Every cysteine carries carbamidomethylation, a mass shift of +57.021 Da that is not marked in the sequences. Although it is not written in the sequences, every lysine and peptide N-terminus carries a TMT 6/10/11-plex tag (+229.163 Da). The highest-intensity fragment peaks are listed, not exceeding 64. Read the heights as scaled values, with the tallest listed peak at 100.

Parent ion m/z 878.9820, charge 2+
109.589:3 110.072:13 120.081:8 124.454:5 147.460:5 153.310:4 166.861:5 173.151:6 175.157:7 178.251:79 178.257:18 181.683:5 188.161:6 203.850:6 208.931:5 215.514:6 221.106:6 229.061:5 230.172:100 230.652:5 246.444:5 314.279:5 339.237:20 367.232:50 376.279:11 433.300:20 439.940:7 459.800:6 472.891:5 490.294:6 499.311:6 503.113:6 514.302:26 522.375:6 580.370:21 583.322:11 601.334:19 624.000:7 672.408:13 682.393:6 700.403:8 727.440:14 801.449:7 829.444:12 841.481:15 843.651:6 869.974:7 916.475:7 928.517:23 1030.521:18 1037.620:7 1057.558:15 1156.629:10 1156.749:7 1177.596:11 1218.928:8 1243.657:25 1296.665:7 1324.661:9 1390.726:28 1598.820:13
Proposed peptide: HFSVESNFFGK
Estimated confidence: 99%
Modified residues: only the fixed ones; Precursor mass error: +8.2 ppm; Explained intensity: 66%; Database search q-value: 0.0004; Protein: Oligopeptide/dipeptide ABC transporter, ATPase subunit (Dhaf_0457, B8G201); Protein positions: 13-23; Organism: Desulfitobacterium hafniense; Precursor neutral mass: 1755.949 Da
Labelled peaks: 110.072 (immonium H), 120.081 (immonium F), 230.172 (tag ion), 339.237 (a1), 367.232 (b1), 376.279 (y1), 433.300 (y2), 514.302 (b2), 580.370 (y3), 583.322 (b3-H2O), 601.334 (b3), 672.408 (a4), 682.393 (b4-H2O), 700.403 (b4), 727.440 (y4), 801.449 (a5), 829.444 (b5), 841.481 (y5), 869.974 (precursor-H2O²⁺), 916.475 (b6), 928.517 (y6), 1030.521 (b7), 1057.558 (y7), 1156.629 (y8), 1177.596 (b8), 1243.657 (y9), 1296.665 (a9), 1324.661 (b9), 1390.726 (y10)

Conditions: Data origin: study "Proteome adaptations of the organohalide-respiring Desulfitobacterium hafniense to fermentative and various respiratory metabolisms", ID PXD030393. The biological material was derived from Desulfitobacterium hafniense DCB-2. Recorded for this sample: strain: DCB-2; material: cells; extract: OFF-Gel peptide fraction; fraction: 09. Proteins were subjected to digestion with trypsin. The mass spectrometer used was Orbitrap Fusion Lumos, with HCD as the fragmentation method.